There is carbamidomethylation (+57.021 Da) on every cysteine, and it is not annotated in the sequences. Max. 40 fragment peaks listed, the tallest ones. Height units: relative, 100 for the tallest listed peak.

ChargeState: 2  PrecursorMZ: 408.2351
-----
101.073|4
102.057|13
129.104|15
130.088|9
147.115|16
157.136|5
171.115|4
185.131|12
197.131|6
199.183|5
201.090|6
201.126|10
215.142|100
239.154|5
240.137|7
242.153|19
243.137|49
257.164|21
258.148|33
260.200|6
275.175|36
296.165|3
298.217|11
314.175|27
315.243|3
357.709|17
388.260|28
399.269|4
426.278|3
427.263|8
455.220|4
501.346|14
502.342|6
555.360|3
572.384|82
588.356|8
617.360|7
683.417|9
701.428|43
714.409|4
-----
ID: TPDIEIK (good, 90%)
PTMs: none
Elemental formula: C36H62N8O13
Calculated mass: 814.4436 Da
Explained intensity: 14%
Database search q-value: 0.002
Source protein: Pyruvate carboxylase (RAK27_16805, A0AAW9K6R5)
Neutral mass: 814.456 Da
Peak labels:
y6^2: 357.71
y1: 147.12
y1-H2O: 129.10
immonium E: 102.06
y1-NH3: 130.09
y5: 617.36
y2: 260.20
y6: 714.41
a2: 171.12

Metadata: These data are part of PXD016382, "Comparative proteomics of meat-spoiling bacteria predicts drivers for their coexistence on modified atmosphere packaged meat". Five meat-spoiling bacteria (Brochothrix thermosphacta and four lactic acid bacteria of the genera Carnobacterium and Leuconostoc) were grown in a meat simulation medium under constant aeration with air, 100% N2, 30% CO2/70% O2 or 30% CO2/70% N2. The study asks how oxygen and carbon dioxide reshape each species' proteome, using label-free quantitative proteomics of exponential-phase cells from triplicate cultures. The sample: material: bacterial cells; medium: meat simulation medium; time: exponential growth phase. The digest was prepared with trypsin. Note that the data were acquired on Q Exactive HF-X with HCD fragmentation.